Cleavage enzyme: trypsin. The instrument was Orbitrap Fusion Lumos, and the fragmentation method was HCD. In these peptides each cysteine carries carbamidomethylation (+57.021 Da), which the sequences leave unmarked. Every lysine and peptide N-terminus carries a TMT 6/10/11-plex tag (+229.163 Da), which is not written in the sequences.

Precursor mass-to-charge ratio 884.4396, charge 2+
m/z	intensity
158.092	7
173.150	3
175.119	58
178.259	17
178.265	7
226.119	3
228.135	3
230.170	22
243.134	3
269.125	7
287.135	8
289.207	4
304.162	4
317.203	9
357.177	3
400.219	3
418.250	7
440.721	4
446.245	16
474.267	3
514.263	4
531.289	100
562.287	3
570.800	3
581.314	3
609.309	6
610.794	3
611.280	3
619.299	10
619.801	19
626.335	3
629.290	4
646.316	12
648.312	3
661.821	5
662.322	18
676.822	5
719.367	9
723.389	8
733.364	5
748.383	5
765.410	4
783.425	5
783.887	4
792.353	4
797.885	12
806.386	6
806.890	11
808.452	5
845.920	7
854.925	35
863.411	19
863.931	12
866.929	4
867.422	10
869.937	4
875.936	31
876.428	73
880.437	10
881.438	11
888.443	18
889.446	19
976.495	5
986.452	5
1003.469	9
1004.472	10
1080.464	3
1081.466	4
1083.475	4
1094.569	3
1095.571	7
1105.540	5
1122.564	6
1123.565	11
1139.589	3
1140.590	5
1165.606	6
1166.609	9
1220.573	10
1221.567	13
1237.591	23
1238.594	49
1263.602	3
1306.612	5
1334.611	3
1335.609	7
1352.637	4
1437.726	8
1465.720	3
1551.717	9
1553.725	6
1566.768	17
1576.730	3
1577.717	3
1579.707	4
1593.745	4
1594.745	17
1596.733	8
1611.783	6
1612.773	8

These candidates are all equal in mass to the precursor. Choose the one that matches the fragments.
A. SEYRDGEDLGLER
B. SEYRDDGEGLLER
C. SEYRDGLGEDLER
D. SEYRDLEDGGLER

Candidate D.

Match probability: 99%
Fragment ions:
158.09,y1-NH3
175.12,y1
228.14,int(GGL)
230.17,whole tag
243.13,int(LE)
287.14,y2-NH3
289.21,a1
304.16,y2
317.20,b1
357.18,int(GGLE)
400.22,y3-NH3
418.25,a2
446.25,b2
474.27,y4
514.26,y5-NH3
531.29,y5
581.31,a3
609.31,b3
619.30,b8^2
629.29,y6-NH3
646.32,y6
661.82,y11^2
748.38,b4-NH3
765.41,b4
863.41,b5-NH3
880.44,b5
881.44,b5 13C
888.44,y8
889.45,y8 13C
976.50,b6-NH3
986.45,y9-NH3
1003.47,y9
1004.47,y9 13C
1094.57,a7
1105.54,b7-NH3
1122.56,b7
1220.57,b8-NH3
1221.57,b8-NH3 13C
1237.59,b8
1334.61,b10-NH3
1576.73,b12-NH3